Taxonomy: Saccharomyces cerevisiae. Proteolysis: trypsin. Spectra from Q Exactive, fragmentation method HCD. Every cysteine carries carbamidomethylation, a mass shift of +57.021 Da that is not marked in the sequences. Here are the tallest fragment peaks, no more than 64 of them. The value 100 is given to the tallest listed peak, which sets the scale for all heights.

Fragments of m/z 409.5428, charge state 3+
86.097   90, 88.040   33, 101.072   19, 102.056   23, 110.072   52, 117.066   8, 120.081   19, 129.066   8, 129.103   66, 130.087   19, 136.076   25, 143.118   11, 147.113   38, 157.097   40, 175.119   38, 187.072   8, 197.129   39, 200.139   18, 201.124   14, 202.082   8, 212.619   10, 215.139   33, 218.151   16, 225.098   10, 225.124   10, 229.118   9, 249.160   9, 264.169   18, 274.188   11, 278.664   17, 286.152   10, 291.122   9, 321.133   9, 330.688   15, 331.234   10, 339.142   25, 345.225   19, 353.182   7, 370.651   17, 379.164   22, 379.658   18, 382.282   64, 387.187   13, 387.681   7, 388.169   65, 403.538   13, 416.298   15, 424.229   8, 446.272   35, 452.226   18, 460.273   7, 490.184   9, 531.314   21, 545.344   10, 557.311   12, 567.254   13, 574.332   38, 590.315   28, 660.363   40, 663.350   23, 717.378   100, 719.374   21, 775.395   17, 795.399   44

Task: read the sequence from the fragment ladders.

Precursor (3+) at m/z 409.5428: neutral mass 1225.607 Da.

y fragments, read from the C-terminus, starting with one water and one proton (19.018):
y1 147.113: +128.095 = K
y3 416.298: +269.185 = a gap consistent with L/I + R
y4 545.344: +129.046 = E
y5 660.363: +115.019 = D
y6 775.395: +115.032 = D
Subtracting the last y ion from MH+: 451.22 = an unassigned stretch

b ladder from the N-terminus, baseline proton = 1.007:
b2 225.098: +224.091 = a gap consistent with H + S
b3 339.142: +114.044 = N
b4 452.226: +113.084 = L/I
b5 567.254: +115.028 = D

Partial sequence: [224.091]NLDDE[269.185]K. Any L could be I.

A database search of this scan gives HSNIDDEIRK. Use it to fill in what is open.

224.091: HS, 224.091 by calculation
269.185: IR, 269.185 by calculation
Its calculated mass is 1225.605 Da, and the precursor gives 1225.607.

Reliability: firm, 99%
Fragment ions: {"86.097": "L/I immonium", "88.040": "D immonium", "102.056": "E immonium", "110.072": "H immonium", "129.103": "y1-18", "130.087": "y1-17", "147.113": "y1", "200.139": "y3-17^2", "225.098": "b2", "264.169": "y4-18^2", "321.133": "b3-18", "330.688": "y5^2", "339.142": "b3", "403.538": "parent-18^3", "416.298": "y3", "424.229": "a4", "452.226": "b4", "545.344": "y4", "567.254": "b5", "660.363": "y5", "775.395": "y6"}